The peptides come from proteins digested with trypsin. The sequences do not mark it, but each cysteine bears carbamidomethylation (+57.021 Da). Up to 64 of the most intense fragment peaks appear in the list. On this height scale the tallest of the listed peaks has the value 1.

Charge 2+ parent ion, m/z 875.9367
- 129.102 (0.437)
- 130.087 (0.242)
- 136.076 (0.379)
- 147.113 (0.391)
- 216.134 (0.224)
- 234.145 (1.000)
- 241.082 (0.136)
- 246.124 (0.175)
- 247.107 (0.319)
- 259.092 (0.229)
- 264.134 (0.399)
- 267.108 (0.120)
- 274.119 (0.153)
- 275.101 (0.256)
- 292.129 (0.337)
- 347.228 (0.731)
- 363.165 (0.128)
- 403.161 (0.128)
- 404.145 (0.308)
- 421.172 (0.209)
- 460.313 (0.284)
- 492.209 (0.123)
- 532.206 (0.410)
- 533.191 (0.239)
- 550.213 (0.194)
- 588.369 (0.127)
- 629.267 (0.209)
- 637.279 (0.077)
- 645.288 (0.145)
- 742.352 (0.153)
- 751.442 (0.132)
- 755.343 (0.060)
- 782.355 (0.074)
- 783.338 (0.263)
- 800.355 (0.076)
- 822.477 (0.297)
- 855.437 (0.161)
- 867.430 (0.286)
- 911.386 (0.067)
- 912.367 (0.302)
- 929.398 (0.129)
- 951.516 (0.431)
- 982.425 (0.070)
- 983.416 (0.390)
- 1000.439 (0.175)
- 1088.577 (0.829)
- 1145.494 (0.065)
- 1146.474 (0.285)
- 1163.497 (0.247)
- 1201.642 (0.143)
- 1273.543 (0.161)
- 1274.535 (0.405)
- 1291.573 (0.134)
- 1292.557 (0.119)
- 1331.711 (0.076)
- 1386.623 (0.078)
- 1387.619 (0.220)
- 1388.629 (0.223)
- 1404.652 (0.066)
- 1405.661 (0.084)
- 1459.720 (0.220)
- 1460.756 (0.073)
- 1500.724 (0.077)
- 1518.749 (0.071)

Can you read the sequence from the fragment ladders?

Converting the precursor at m/z 875.9367 (2+) to neutral mass gives 1749.859 Da.

With water plus a proton (19.018) as the starting point, the y ladder from the C-terminus reads:
y1 147.113: +128.095 = K
y2 234.145: +87.032 = S
y3 347.228: +113.083 = L/I
y4 460.313: +113.085 = L/I
y5 588.369: +128.056 = Q
y6 751.442: +163.073 = Y
y7 822.477: +71.035 = A
y8 951.516: +129.039 = E
y9 1088.577: +137.061 = H
y10 1201.642: +113.065 = L/I
y12 1459.720: +258.078 = maybe E + E
The gap from the last y ion to the whole peptide (MH+) is 291.15, which corresponds to a gap that may be K + Y (this step gives no order)

Start at 1.007 (a proton) and follow the b series from the N-terminus:
b2 292.129: +291.122 = a gap that may be Q + Y (this step gives no order)
b3 421.172: +129.043 = E
b4 550.213: +129.041 = E
b6 800.355: +250.142 = a gap that may be H + L/I (this step gives no order)
b7 929.398: +129.043 = E
b8 1000.439: +71.041 = A
b9 1163.497: +163.058 = Y
b10 1291.573: +128.076 = Q
b11 1404.652: +113.079 = L/I
The gap from the last b ion to the whole peptide (MH+, less water) is 328.20, which corresponds to a gap, left open

From these steps alone: (291.122 Da)EELHEAYQLLSK. Leu and Ile weigh the same, so both are written L.

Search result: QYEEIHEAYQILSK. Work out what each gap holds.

Gap 291.122 -> QY (291.122)
Peptide mass: 1749.857 Da (calculated).

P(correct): 0.99
Fragment matches:
y2	234.15
y9	1088.58
y3	347.23
y1-H2O	129.10
y8	951.52
b4-H2O	532.21
b10-NH3	1274.54
a2	264.13
y1	147.11
b8-NH3	983.42
immonium Y	136.08
b2	292.13
b3-NH3	404.15
b7-NH3	912.37
y7	822.48
p-NH3++	867.43
b9-NH3	1146.47
y4	460.31
b6-NH3	783.34
b2-NH3	275.10
b9	1163.50
y1-NH3	130.09
b4-NH3	533.19
internal EE	259.09
y2-H2O	216.13
b11-NH3 isotope	1388.63
b11-NH3	1387.62
y12	1459.72
b3	421.17
b4	550.21
b8	1000.44
b10-H2O	1273.54
b2-H2O	274.12
b5-H2O	645.29
y10	1201.64
internal EE-H2O	241.08
b10	1291.57
y6	751.44
b7	929.40
internal AYQ	363.17
b3-H2O	403.16
y5	588.37
b8-NH3++	492.21
internal HE	267.11
b11 isotope	1405.66
b11-H2O	1386.62
b10-H2O++	637.28
b6	800.36
b6-H2O	782.36
b8-H2O	982.43
b7-H2O	911.39
b11	1404.65
b9-H2O	1145.49